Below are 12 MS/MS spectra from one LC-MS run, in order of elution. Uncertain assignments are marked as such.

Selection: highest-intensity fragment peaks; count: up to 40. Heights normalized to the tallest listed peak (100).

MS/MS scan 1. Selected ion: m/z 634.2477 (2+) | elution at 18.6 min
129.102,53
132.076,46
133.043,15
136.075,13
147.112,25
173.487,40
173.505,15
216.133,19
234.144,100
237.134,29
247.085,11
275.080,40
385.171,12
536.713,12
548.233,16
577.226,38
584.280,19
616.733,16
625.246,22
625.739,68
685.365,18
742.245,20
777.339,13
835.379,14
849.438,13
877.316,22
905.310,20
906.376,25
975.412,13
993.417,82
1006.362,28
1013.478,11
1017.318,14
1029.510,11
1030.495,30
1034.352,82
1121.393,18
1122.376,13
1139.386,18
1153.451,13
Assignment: NC[+57.0215]SETQYESK, carrying a sodium ion in place of a proton (+21.982 Da) at an undetermined site [0.90]
Protein match: 14-3-3 protein gamma (Ywhag, P61982)
Explained peaks: 147.11 y1, 234.14 y2, 385.17 y3, 548.23 y4, 777.34 y6, 906.38 y7, 993.42 y8, 1153.45 y9, 577.23 y9 2+, 275.08 b2, 1034.35 b8, 1121.39 b9, 129.10 y1-H2O, 216.13 y2-H2O, 975.41 y8-H2O, 1017.32 b8-NH3, 247.09 a2, 625.25 p-H2O 2+, 625.74 p-NH3 2+, 133.04 immonium C(cam), 136.08 immonium Y

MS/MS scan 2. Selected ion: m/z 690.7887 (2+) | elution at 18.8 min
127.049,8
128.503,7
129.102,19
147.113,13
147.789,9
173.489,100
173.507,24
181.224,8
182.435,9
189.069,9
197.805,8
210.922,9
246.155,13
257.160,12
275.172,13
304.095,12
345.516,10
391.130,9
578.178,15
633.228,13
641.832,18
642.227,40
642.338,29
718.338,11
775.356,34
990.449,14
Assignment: MGDSSQGDN[+0.9840]NVQK [0.60] or MGDSSQGDNN[+0.9840]VQK [0.35]
Protein match: Ubiquitin-protein ligase E3A (Ube3a, O08759)
Explained peaks under the best match: 147.11 y1, 275.17 y2, 718.34 y6, 775.36 y7, 990.45 y9, 189.07 b2, 304.10 b3, 391.13 b4, 129.10 y1-H2O, 257.16 y2-H2O

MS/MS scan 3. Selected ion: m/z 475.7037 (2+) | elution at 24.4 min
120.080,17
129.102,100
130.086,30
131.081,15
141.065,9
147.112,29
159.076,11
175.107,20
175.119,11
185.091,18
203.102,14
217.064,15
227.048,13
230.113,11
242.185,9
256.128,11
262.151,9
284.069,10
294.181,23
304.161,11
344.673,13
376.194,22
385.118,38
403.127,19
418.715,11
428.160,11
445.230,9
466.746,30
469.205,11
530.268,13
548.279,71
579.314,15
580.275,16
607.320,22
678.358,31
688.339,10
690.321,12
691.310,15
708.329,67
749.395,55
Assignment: C[+39.9949]TGTATNSR [0.75] or another sequence or form [0.25]
Explained peaks: 175.12 y1, 262.15 y2, 376.19 y3, 548.28 y5, 403.13 b4, 530.27 y5-H2O, 688.34 y7-H2O, 344.67 y7-H2O 2+, 227.05 b2-H2O, 284.07 b3-H2O, 385.12 b4-H2O, 217.06 a2, 230.11 internal GTA

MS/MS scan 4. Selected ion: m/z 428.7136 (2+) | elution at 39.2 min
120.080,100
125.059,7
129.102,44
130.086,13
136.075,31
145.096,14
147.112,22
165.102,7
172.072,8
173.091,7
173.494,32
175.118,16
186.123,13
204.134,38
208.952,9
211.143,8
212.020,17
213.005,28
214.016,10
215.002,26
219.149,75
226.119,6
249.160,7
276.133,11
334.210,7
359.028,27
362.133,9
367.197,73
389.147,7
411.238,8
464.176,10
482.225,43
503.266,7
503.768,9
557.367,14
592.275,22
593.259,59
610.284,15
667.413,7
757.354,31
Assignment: VFQN[+0.9840]YGK [0.99]
Error: -0.0 ppm
Protein match: Annexin A1 (Anxa1, P10107)
Explained peaks: 147.11 y1, 204.13 y2, 367.20 y3, 482.23 y4, 610.28 y5, 757.35 y6, 129.10 y1-H2O, 130.09 y1-NH3, 186.12 y2-H2O, 593.26 y5-NH3, 219.15 a2, 276.13 internal FQ, 464.18 internal QN[+0.9840]YG, 120.08 immonium F, 136.08 immonium Y

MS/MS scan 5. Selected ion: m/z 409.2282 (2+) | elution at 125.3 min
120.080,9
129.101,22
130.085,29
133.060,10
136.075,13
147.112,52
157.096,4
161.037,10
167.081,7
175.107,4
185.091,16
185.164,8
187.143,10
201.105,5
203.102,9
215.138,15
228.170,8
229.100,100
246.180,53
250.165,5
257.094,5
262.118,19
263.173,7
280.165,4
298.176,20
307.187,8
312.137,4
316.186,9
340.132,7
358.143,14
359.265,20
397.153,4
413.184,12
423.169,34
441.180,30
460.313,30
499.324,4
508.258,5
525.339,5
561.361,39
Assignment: C[+39.9949]LTTIVK [0.75] or another sequence or form [0.25]
Explained peaks: 147.11 y1, 246.18 y2, 359.27 y3, 460.31 y4, 561.36 y5, 257.09 b2, 358.14 b3, 129.10 y1-H2O, 130.09 y1-NH3, 228.17 y2-H2O, 340.13 b3-H2O, 441.18 b4-H2O, 229.10 a2, 175.11 internal TT-CO, 185.09 internal TT-H2O, 187.14 internal LT-CO, 203.10 internal TT, 215.14 internal LT, 298.18 internal LTT-H2O, 316.19 internal LTT

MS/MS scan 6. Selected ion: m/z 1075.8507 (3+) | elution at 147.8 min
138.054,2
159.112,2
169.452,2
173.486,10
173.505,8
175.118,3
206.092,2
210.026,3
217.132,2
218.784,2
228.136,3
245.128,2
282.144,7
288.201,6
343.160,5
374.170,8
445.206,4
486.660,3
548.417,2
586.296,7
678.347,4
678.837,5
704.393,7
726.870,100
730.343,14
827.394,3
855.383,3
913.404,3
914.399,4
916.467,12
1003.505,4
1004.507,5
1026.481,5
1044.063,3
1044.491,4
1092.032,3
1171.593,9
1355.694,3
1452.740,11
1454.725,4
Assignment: SVVQDEESGLPFEAGVEPPSPASPDSVTELR [0.90]
Error: -1.8 ppm
Protein match: Protein Niban 2 (Niban2, Q8R1F1)
Explained peaks: 175.12 y1, 288.20 y2, 704.39 y6, 916.47 y8, 1003.51 y9, 1171.59 y11, 586.30 y11 2+, 1355.69 y13, 678.35 y13 2+, 1452.74 y14, 726.87 y14 2+, 1044.49 b10, 913.40 b9-H2O, 1026.48 b10-H2O, 159.11 a2, 217.13 internal PF-CO, 228.14 internal VQ, 245.13 internal PF, 282.14 internal PPS, 343.16 internal VQD, 374.17 internal PFE, 445.21 internal PFEA, 1004.51 y9 13C

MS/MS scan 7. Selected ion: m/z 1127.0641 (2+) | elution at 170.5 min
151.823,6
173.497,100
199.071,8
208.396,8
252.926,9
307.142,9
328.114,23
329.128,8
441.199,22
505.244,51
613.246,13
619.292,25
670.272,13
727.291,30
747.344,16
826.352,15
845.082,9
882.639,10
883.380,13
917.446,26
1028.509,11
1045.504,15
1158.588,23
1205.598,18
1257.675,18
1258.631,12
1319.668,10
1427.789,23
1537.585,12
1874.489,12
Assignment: TN[-17.0265]ELGDGGVGLVLQGLQNPTC[+57.0215]K [0.75] or another sequence or form [0.25]
Explained peaks: 307.14 y2, 505.24 y4, 619.29 y5, 747.34 y6, 917.45 y8, 1045.50 y9, 1158.59 y10, 1257.68 y11, 1427.79 y13, 199.07 b2, 328.11 b3, 441.20 b4, 613.25 b6, 670.27 b7, 727.29 b8, 826.35 b9, 883.38 b10, 1319.67 b14-NH3

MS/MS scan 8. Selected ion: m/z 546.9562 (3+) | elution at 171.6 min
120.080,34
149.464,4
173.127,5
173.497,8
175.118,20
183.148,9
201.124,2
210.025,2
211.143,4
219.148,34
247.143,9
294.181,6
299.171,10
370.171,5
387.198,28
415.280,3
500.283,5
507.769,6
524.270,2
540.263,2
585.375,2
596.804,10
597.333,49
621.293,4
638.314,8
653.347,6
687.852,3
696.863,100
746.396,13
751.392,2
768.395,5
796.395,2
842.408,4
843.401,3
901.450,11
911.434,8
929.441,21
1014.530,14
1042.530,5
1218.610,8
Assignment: FVSILMESIPLPDR and a sodium ion in place of a proton (+21.982 Da), position not fixed by the fragments [0.90]
Protein match: Purine nucleoside phosphorylase (Pnp, P23492)
Explained peaks: 175.12 y1, 387.20 y3, 500.28 y4, 597.33 y5, 299.17 y5 2+, 540.26 y9 2+, 596.80 y10 2+, 653.35 y11 2+, 696.86 y12 2+, 746.40 y13 2+, 247.14 b2, 842.41 b7, 929.44 b8, 1042.53 b9, 370.17 y3-NH3, 687.85 y12-H2O 2+, 911.43 b8-H2O, 219.15 a2, 901.45 a8, 1014.53 a9, 173.13 internal SI-CO, 183.15 internal IP-CO, 201.12 internal SI, 211.14 internal IP, 120.08 immonium F

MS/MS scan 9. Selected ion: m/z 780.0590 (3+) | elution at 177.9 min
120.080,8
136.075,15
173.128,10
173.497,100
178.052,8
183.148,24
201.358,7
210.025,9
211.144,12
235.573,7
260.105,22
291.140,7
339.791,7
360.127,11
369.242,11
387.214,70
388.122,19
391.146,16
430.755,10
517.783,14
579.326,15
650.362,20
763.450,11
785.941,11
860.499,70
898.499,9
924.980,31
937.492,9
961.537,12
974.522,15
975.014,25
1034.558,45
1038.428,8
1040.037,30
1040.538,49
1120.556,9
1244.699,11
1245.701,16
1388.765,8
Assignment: VC[+57.0215]MVYDLYPTLTPLAVAYAR with a sodium ion in place of a proton (+21.982 Da) (unlocalised) [0.40] or another sequence or form [0.60]
Explained peaks: 579.33 y5, 650.36 y6, 763.45 y7, 860.50 y8, 430.76 y8 2+, 961.54 y9, 924.98 y16 2+, 974.52 y17 2+, 1040.04 y18 2+, 260.11 b2, 391.15 b3, 136.08 immonium Y, 1040.54 y18 2+ 13C

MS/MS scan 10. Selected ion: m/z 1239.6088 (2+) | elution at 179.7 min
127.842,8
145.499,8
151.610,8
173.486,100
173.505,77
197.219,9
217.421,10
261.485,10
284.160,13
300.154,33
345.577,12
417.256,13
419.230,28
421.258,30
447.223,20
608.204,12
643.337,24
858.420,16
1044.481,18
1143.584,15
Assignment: VEAFPVSQGEVN[+0.9840]GTDC[+57.0215]LTLSAIGI [0.75] or another sequence or form [0.25]
Explained peaks: 300.15 b3, 447.22 b4, 643.34 b6, 858.42 b8, 1044.48 b10, 1143.58 b11, 284.16 internal PVS

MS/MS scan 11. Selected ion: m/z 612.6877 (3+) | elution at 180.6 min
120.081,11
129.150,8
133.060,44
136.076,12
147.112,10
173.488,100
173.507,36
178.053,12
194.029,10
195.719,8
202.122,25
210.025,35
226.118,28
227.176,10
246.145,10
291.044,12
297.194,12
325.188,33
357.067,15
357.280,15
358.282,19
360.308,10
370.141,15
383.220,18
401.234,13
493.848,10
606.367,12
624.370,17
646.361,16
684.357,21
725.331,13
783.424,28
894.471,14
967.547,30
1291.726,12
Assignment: LLAEQEVLAPQVVLSLGG [0.90]
Error: +0.5 ppm
Protein match: Lysosomal alpha-mannosidase (Man2b1, O09159)
Explained peaks: 133.06 y2, 246.15 y3, 227.18 b2, 684.36 b6, 783.42 b7, 967.55 b9, 1291.73 b12, 325.19 internal PQV, 624.37 internal PQVVLS

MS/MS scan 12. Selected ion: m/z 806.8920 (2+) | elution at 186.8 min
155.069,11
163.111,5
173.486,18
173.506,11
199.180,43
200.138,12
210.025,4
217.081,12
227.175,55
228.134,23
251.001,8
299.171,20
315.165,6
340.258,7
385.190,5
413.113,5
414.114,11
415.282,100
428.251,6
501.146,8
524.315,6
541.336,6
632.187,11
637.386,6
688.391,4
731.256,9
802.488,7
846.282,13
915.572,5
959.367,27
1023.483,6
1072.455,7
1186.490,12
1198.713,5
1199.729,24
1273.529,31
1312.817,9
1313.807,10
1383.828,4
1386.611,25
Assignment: ILLSNILDVMDEES plus a sodium ion in place of a proton (+21.982 Da), site not determined [0.90]
Protein match: Tyrosine-protein kinase BTK (Btk, P35991)
Explained peaks: 501.15 y4, 632.19 y5, 731.26 y6, 846.28 y7, 959.37 y8, 1072.46 y9, 1186.49 y10, 1273.53 y11, 1386.61 y12, 227.18 b2, 340.26 b3, 541.34 b5, 217.08 y2-H2O, 524.32 b5-NH3, 637.39 b6-NH3, 199.18 a2, 200.14 internal NI-CO, 228.13 internal NI, 315.17 internal LSN, 428.25 internal LLSN

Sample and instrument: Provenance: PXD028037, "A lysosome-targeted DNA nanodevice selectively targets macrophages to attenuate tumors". The sample was obtained from Mus musculus. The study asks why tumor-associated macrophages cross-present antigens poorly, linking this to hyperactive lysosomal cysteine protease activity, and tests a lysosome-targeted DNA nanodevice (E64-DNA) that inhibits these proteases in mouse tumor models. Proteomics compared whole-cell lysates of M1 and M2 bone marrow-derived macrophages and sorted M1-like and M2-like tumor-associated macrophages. The protease here was trypsin. Spectra were acquired by HCD fragmentation; the instrument was Orbitrap Fusion Lumos.